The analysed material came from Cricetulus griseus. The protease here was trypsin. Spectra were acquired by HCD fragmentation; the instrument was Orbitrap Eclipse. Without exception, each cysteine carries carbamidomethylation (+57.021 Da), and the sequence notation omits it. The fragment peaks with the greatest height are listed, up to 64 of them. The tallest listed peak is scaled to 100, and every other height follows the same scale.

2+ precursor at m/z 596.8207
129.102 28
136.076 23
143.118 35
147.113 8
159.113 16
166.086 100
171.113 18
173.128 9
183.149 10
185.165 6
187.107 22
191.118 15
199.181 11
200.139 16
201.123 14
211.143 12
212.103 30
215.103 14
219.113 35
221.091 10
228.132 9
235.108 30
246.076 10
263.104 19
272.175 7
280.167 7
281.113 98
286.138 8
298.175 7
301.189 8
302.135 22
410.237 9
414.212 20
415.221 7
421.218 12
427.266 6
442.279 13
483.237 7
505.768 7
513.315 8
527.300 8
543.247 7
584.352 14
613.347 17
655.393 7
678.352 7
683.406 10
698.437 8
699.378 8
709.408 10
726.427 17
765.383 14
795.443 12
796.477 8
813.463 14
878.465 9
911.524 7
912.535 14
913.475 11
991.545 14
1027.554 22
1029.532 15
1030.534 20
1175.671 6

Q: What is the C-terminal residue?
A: It is phenylalanine (F).

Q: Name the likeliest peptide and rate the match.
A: AKLNWLSVDF, almost certain, 99%

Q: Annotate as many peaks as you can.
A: 166.086 y1 | 200.139 b2 | 263.104 y2-H2O | 281.113 y2 | 298.175 b5-H2O²⁺ | 302.135 internal-SVD | 410.237 b4-NH3 | 414.212 internal-LNW | 415.221 internal-LSVD | 427.266 b4 | 505.768 b9-NH3²⁺ | 527.300 internal-LNWL | 613.347 b5 | 698.437 a6 | 709.408 b6-NH3 | 726.427 b6 | 795.443 b7-H2O | 813.463 b7 | 912.535 b8 | 1027.554 b9